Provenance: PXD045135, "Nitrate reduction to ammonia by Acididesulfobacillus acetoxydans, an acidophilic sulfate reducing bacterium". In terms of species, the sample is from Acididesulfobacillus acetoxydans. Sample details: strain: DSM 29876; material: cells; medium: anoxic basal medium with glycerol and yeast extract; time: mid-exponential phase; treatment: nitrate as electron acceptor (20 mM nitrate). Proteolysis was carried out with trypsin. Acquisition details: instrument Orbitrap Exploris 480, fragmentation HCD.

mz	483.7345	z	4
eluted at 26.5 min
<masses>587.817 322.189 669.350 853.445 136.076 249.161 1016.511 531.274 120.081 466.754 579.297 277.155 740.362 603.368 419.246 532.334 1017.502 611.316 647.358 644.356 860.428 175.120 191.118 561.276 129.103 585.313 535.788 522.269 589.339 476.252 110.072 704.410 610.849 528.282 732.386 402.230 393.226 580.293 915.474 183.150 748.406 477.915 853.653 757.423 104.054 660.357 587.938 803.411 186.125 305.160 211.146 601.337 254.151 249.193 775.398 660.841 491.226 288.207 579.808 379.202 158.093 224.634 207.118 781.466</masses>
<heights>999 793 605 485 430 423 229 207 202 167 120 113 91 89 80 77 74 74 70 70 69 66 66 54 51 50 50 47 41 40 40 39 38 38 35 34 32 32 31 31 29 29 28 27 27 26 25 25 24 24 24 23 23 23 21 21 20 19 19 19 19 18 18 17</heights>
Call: AFLEHWDETAFTAHTR - very likely, 90%
Monoisotopic mass: 1930.8962 Da
Precursor mass error: +6.6 ppm
Intensity explained: 8%
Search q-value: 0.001
Protein's organism: Acididesulfobacillus acetoxydans
Observed mass: 1930.909 Da
Order taken from the database: A1-E4, H5-T9, T12-A13, H14-T15
Fragment assignments: imm. F at 120.08, y1 at 175.12, a2 at 191.12, y5 at 585.31, imm. H at 110.07, y6 at 732.39, b5-H2O at 580.29, y7 at 803.41, y12+++ at 491.23, y1-NH3 at 158.09, y3++ at 207.12